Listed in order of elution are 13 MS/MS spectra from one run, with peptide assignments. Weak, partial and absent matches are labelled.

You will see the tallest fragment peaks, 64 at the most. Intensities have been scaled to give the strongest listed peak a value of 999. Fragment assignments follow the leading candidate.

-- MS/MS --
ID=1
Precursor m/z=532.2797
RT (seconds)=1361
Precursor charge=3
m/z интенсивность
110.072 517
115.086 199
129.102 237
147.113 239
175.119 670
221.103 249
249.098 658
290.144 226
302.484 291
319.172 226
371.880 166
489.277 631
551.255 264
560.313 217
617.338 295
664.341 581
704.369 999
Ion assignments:
m/z 110.072: immonium H
m/z 175.119: y1
m/z 319.172: y3
m/z 489.277: y5
m/z 551.255: b5
m/z 560.313: y6
m/z 617.338: y7
m/z 664.341: b6
m/z 704.369: y8
Proposed sequence: EGHQVLVQSGAGLGSR [very strong, 99%]
Modifications: none | Chemical formula: C66H111N23O23

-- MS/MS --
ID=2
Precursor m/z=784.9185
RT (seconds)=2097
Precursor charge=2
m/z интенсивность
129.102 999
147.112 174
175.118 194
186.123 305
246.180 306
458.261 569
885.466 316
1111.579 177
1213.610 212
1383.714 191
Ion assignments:
m/z 129.102: y1-H2O
m/z 147.112: y1
m/z 186.123: b2
m/z 246.180: y2
m/z 458.261: y4
m/z 885.466: y8
m/z 1111.579: b11
m/z 1213.610: y11
m/z 1383.714: y13
Proposed sequence: GKGIDNVLAENPDVK [strong, 90%]
Modifications: none | Chemical formula: C67H113N19O24

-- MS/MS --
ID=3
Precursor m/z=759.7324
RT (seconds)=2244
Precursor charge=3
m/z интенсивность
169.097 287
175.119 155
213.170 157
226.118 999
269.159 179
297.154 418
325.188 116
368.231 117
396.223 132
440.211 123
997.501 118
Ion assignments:
m/z 169.097: b2
m/z 175.119: y1
m/z 226.118: b3
m/z 269.159: a4
m/z 297.154: b4
m/z 325.188: internal PGAV
m/z 368.231: a5
m/z 396.223: b5
m/z 440.211: internal PGAVD
m/z 997.501: y9-NH3
Proposed sequence: APGAVDASPTPVTVPAGREEVTR [weak, 60%] / anything else [weak, 40%]

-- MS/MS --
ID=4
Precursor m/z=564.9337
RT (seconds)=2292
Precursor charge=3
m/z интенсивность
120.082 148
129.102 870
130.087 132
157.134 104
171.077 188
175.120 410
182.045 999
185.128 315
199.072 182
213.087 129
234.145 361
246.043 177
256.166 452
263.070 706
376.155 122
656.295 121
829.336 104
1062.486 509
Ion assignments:
m/z 129.102: y1-H2O
m/z 130.087: y1-NH3
m/z 199.072: b2-CH4SO
m/z 234.145: y2
m/z 256.166: internal LAA
m/z 263.070: b2
m/z 376.155: b3
m/z 656.295: y6
m/z 1062.486: y10
Proposed sequence: DM[Oxidation]LAALPTAHGYSDSK [strong, 90%]
Modifications: oxidation on M2 | Chemical formula: C72H113N19O26S

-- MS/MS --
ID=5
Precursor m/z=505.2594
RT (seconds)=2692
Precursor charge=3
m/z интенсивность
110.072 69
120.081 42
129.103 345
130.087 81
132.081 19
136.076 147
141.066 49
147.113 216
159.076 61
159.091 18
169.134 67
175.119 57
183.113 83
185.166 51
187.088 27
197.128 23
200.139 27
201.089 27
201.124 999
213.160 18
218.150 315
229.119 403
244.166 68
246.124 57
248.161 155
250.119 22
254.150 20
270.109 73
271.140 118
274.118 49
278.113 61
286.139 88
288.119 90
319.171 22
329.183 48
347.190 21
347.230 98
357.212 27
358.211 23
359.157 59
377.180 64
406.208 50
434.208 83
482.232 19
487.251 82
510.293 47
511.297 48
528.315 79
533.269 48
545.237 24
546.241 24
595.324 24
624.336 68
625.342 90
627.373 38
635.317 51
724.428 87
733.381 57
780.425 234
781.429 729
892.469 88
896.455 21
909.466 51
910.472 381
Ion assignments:
m/z 129.103: y1-H2O
m/z 130.087: y1-NH3
m/z 147.113: y1
m/z 159.091: immonium W
m/z 244.166: y2
m/z 246.124: a2
m/z 274.118: b2
m/z 358.211: y3
m/z 511.297: y5-NH3
m/z 528.315: y5
m/z 627.373: y6
m/z 724.428: y7
Proposed sequence: SWQASETPVGINPK [strong, 90%]
Modifications: none | Chemical formula: C67H104N18O22

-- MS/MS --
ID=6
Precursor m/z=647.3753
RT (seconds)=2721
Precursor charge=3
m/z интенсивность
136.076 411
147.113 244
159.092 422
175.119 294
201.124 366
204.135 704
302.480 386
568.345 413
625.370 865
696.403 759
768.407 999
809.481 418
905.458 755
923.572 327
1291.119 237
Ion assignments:
m/z 147.113: y1
m/z 204.135: y2
m/z 568.345: y6
m/z 625.370: y7
m/z 696.403: y8
m/z 768.407: b7
m/z 809.481: y9
m/z 905.458: b8
Proposed sequence: IQSRPADHILLAGPPGLGK [strong, 90%]
Modifications: none | Chemical formula: C87H146N26O24 | From protein: Holliday junction branch migration DNA helicase RuvB (ruvB, A0ACD4BB51)

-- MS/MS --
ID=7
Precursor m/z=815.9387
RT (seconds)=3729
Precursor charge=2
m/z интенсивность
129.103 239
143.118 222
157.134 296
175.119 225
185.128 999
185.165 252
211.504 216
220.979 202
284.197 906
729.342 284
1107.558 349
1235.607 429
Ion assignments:
m/z 157.134: a2
m/z 175.119: y1
m/z 185.128: b2
m/z 284.197: b3
m/z 729.342: y7
Proposed sequence: ALVLQTLYHAGAMSR [strong, 90%]
Modifications: none | Chemical formula: C72H119N21O20S

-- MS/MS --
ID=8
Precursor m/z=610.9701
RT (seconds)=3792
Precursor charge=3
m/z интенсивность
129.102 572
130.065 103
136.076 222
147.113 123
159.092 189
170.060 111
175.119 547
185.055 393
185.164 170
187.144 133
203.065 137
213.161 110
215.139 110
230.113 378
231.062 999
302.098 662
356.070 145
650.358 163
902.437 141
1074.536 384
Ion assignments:
m/z 175.119: y1
m/z 187.144: internal LT-CO
m/z 203.065: a2
m/z 215.139: internal LT
m/z 230.113: internal TQ
m/z 231.062: b2
m/z 302.098: b3
m/z 650.358: y5
m/z 902.437: y7
m/z 1074.536: y9
Proposed sequence: DDALTQITADHTFVQR [strong, 90%]
Modifications: none | Chemical formula: C78H123N23O28 | From protein: Protein phosphatase 2C domain-containing protein (NMQ05_00160, A0ACD4B6I0)

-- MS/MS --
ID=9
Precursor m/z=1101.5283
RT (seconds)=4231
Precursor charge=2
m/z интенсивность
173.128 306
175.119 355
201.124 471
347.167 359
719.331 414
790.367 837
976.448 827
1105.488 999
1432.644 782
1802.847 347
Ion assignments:
m/z 173.128: a2
m/z 175.119: y1
m/z 201.124: b2
m/z 347.167: y3
m/z 719.331: y7
m/z 790.367: y8
m/z 976.448: y9
m/z 1105.488: y10
m/z 1432.644: y13
Proposed sequence: TVAQGEALNNVEWASAVDGDR [strong, 90%]
Modifications: none | Chemical formula: C92H144N28O35

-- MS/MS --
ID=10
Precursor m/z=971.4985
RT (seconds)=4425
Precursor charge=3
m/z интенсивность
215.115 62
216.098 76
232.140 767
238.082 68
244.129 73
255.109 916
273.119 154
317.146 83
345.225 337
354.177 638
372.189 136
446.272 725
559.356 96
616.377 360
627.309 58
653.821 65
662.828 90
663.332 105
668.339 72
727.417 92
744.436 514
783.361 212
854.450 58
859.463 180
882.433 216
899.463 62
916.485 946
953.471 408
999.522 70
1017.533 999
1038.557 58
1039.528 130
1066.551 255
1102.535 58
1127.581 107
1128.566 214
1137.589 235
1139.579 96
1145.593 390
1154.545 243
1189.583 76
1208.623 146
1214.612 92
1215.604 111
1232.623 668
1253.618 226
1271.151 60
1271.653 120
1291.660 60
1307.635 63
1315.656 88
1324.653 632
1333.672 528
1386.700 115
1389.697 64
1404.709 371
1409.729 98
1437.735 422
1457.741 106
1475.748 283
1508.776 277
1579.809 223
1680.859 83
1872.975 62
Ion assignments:
m/z 215.115: y2-NH3
m/z 216.098: internal SQ
m/z 232.140: y2
m/z 244.129: internal AAT
m/z 255.109: b3-H2O
m/z 273.119: b3
m/z 317.146: internal TSQ
m/z 345.225: y3
m/z 354.177: b4-H2O
m/z 372.189: b4
m/z 446.272: y4
m/z 559.356: y5
m/z 616.377: y6
m/z 627.309: b12++
m/z 653.821: b13-H2O++
m/z 662.828: b13++
m/z 663.332: b13++ isotope
m/z 668.339: internal PADRID
m/z 727.417: y7-NH3
m/z 744.436: y7
m/z 859.463: y8
m/z 899.463: y9-NH3
m/z 916.485: y9
m/z 999.522: y10-H2O
m/z 1017.533: y10
m/z 1127.581: y11-H2O
m/z 1128.566: y11-NH3
m/z 1145.593: y11
m/z 1154.545: b11
m/z 1214.612: y12-H2O
m/z 1215.604: y12-NH3
m/z 1232.623: y12
m/z 1253.618: b12
m/z 1271.151: y25++
m/z 1271.653: y25++ isotope
m/z 1307.635: b13-NH3
m/z 1315.656: y13-H2O
m/z 1324.653: b13
m/z 1333.672: y13
m/z 1386.700: y14-H2O
m/z 1404.709: y14
m/z 1437.735: b14
m/z 1457.741: y15-H2O
m/z 1475.748: y15
m/z 1508.776: b15
m/z 1579.809: b16
m/z 1680.859: b17
Proposed sequence: NASVPADRIDDVAIAATSQTGDQGLTLGR [very strong, 99%]
Modifications: none | Chemical formula: C120H202N38O46

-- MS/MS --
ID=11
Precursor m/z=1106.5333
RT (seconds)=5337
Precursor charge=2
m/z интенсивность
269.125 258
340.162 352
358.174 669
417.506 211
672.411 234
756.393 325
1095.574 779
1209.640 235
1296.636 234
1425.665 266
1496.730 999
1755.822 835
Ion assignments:
m/z 269.125: b4-H2O
m/z 340.162: b5-H2O
m/z 358.174: b5
m/z 756.393: y6
m/z 1095.574: y9
m/z 1296.636: y11
m/z 1496.730: y13
m/z 1755.822: y15
Proposed sequence: SAGAAVC[Carbamidomethyl]VAESNPELYLDFAK [strong, 90%]
Modifications: carbamidomethylation on C7 | Chemical formula: C97H150N24O33S

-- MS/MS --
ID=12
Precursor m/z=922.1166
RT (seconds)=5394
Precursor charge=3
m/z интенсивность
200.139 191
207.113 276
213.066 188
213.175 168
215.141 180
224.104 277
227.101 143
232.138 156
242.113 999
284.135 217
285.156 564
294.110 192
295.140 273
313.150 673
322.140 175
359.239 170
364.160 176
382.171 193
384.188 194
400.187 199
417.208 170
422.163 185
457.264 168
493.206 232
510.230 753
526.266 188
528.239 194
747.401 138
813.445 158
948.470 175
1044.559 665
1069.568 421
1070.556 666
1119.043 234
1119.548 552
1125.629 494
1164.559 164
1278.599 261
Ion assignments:
m/z 224.104: b3-H2O
m/z 232.138: y2
m/z 242.113: b3
m/z 285.156: a4
m/z 295.140: b4-H2O
m/z 313.150: b4
m/z 382.171: b5-H2O
m/z 384.188: internal PASQ
m/z 400.187: b5
m/z 510.230: b6-H2O
m/z 526.266: internal PWLE
m/z 528.239: b6
m/z 1119.043: y19++
m/z 1119.548: y19++ isotope
m/z 1125.629: y10
Proposed sequence: SGPASQPWLEPDVC[Carbamidomethyl]DVIGELPERGR [strong, 90%]
Modifications: carbamidomethylation on C14 | Chemical formula: C119H186N34O40S

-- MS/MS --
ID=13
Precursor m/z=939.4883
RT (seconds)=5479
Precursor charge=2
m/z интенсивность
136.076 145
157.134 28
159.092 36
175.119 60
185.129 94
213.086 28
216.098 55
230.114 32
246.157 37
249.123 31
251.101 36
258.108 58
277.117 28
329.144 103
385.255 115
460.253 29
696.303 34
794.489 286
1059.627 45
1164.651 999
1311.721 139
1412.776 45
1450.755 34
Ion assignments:
m/z 136.076: immonium Y
m/z 157.134: internal LA-CO
m/z 159.092: immonium W
m/z 175.119: y1
m/z 185.129: internal LA
m/z 216.098: internal TN
m/z 249.123: internal TF
m/z 251.101: b2
m/z 385.255: y3
m/z 696.303: b6-H2O
m/z 794.489: y7
m/z 1164.651: y10
m/z 1311.721: y11
m/z 1412.776: y12
Proposed sequence: YSTNTFPSWPLAQPLR [strong, 90%]
Modifications: none | Chemical formula: C88H128N22O24

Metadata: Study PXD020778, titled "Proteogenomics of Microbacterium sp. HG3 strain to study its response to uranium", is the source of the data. Sample source (organism): Microbacterium sp. The sample: strain: HG3. Enzyme used for proteolysis: trypsin. Recorded on Q Exactive HF.